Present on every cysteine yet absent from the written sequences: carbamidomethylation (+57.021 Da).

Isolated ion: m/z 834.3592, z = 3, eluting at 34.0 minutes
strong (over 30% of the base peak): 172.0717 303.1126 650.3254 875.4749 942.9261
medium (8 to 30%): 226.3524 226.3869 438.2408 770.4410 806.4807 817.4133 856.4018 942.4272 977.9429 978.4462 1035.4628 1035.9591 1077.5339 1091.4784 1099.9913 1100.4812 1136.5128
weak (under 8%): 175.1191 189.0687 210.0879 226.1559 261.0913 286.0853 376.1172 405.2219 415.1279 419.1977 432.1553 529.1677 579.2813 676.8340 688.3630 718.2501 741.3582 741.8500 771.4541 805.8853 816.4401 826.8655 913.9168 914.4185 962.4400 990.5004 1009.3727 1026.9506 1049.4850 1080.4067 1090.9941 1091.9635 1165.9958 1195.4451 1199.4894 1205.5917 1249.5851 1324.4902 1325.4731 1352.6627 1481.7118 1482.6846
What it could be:
#1 NGMEDAGDTEEFQSDPKPSQYR (0.99)
Formula: C103H153N29O42S; Monoisotopic mass: 2500.0449 Da; Taxon: Homo sapiens
Assignments:
mz,ion
172.0717,b2+
175.1191,y1+
189.0687,internal GM
226.1559,internal PK
261.0913,internal ME
286.0853,b3-NH3+
303.1126,b3+
376.1172,internal MED
415.1279,b4-NH3+
432.1553,b4+
438.2408,y7++
529.1677,b5-H2O+
650.3254,y5+
676.8340,y11++
741.3582,y12++
856.4018,y14++
875.4749,y7+
913.9168,y15++
914.4185,y15++ M+1
942.4272,y16++
942.9261,y16++ M+1
977.9429,y17++
978.4462,y17++ M+1
990.5004,y8+
1026.9506,y18-NH3++
1035.4628,y18++
1035.9591,y18++ M+1
1077.5339,y9+
1205.5917,y10+
1352.6627,y11+
1481.7118,y12+

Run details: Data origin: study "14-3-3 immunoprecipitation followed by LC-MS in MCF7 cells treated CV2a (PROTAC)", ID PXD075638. Sample organism: Homo sapiens. The sample: strain: MCF7; material: cells; extract: pan-14-3-3 immunoprecipitation. Proteolytic enzyme: trypsin. The mass spectrometer used was Orbitrap Exploris 480, with HCD as the fragmentation method.